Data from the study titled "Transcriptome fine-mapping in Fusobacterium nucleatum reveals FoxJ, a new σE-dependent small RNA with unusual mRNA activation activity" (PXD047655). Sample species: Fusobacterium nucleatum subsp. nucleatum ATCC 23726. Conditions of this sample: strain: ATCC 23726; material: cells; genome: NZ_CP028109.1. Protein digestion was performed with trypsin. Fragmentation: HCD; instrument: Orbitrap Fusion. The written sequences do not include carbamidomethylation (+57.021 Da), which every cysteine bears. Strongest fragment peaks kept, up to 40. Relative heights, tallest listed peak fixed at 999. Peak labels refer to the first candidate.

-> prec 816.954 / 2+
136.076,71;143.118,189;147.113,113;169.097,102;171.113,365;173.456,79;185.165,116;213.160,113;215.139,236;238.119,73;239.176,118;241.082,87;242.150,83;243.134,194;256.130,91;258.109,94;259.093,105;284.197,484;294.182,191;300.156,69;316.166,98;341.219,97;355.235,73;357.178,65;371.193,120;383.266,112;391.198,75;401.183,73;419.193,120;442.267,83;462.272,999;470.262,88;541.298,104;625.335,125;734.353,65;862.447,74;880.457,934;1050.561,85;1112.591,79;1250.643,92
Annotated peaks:
- 147.113: y1
- 294.182: y2
- 462.272: y4
- 625.335: y5
- 880.457: y8
- 1050.561: y10
- 1250.643: y12
- 171.113: b2
- 284.197: b3
- 383.266: b4
- 862.447: y8-H2O
- 143.118: a2
- 169.097: PA internal
- 185.165: VI-CO internal
- 213.160: VI internal
- 238.119: PGT-H2O internal
- 256.130: PGT internal
- 258.109: AEG internal
- 300.156: VAE internal
- 316.166: PAF internal
- 357.178: VAEG internal
- 371.193: AEGI internal
- 419.193: PGTY internal
- 136.076: immonium Y
Proposed peptide: AVIVAEGIPGTYPAFK, confident, 98%
Monoisotopic mass: 1631.8923 Da
Matched intensity: 75%
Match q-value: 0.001
Observed mass: 1631.893 Da